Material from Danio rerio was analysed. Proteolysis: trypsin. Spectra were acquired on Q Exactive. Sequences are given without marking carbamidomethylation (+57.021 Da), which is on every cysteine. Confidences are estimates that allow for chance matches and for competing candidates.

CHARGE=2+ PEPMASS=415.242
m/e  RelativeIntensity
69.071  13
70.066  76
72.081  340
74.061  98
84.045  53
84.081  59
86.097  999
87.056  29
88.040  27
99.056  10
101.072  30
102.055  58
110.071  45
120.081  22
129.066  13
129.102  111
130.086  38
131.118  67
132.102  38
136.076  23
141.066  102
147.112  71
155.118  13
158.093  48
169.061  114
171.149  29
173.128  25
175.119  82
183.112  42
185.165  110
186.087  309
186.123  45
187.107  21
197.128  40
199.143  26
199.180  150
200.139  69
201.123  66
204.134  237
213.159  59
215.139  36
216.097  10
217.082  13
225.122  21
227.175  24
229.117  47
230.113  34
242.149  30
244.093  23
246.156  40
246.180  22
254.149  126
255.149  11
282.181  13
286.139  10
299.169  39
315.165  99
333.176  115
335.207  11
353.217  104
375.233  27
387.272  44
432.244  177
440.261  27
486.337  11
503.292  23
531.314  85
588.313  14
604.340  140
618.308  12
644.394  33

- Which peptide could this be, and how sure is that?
  ANLVVEGK
How sure: 0.99

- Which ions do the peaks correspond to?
  immonium V	72.081
immonium E-H2O	84.045
immonium K-NH3	84.081
immonium L/I	86.097
immonium N	87.056
immonium E	102.055
y1-H2O+	129.102
y1-NH3+	130.086
y1+	147.112
a2+	158.093
b2-NH3+	169.061
int. VV-CO	171.149
int. LV-CO	185.165
b2+	186.087
y2-H2O+	186.123
y2-NH3+	187.107
int. VV	199.143
int. VE-CO	201.123
y2+	204.134
int. LV	213.159
int. VE	229.117
int. VEG	286.139
b3+	299.169
y3-H2O+	315.165
y3+	333.176
y4+	432.244
y5+	531.314
y6+	644.394